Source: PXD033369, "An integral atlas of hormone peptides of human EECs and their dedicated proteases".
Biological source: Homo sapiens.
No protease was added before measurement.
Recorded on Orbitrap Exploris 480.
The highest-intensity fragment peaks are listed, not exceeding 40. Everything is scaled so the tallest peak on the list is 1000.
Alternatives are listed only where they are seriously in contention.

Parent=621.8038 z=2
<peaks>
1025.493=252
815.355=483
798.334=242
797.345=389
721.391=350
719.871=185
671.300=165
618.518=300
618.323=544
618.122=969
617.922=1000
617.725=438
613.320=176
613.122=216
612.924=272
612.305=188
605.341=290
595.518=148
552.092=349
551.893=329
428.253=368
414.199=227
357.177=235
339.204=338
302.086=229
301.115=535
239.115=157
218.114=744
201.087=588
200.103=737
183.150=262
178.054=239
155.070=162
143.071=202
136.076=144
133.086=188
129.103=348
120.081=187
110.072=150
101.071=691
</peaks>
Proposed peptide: DGQLQEGSPIQA
Reliability: 0.90
Next best: nothing close
Mods: none
Share of listed intensity explained: 41%
Bond coverage: 5 of 11
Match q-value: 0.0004
Species: Homo sapiens
Stretches of unproven order: D1-Q3, Q5-E6, G7-S8, P9-I10, Q11-A12
Ion assignments:
101.071	imm Q
200.103	y2-H2O
201.087	y2-NH3
218.114	y2
301.115	b3
339.204	int(PIQ)
414.199	b4
428.253	y4
671.300	b6
797.345	b8-H2O
798.334	b8-NH3
815.355	b8
1025.493	b10